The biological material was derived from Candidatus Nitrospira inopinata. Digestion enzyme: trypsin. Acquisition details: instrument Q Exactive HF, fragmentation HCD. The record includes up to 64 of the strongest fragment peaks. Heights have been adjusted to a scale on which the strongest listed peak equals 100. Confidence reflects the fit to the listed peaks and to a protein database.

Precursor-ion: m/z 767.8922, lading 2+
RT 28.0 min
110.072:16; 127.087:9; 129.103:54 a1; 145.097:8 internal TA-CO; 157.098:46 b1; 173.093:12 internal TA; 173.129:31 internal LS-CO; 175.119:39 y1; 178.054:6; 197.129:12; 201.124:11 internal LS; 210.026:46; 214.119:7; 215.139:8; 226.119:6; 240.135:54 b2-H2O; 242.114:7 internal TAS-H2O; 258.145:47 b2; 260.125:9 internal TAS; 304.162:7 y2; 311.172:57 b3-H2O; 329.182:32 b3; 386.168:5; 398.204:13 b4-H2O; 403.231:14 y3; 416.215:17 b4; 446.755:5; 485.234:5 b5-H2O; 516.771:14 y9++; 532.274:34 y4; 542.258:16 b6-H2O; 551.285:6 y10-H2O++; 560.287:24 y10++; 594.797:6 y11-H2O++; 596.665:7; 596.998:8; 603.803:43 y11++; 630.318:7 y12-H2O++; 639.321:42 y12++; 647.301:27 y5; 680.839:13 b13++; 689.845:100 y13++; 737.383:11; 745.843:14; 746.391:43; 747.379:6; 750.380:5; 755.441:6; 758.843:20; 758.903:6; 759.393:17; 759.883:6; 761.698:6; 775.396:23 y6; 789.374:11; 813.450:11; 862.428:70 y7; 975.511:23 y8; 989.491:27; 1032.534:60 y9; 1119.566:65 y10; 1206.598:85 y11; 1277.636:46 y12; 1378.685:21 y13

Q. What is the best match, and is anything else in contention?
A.
* (carb)-ITASSGLSKDEVER | 0.90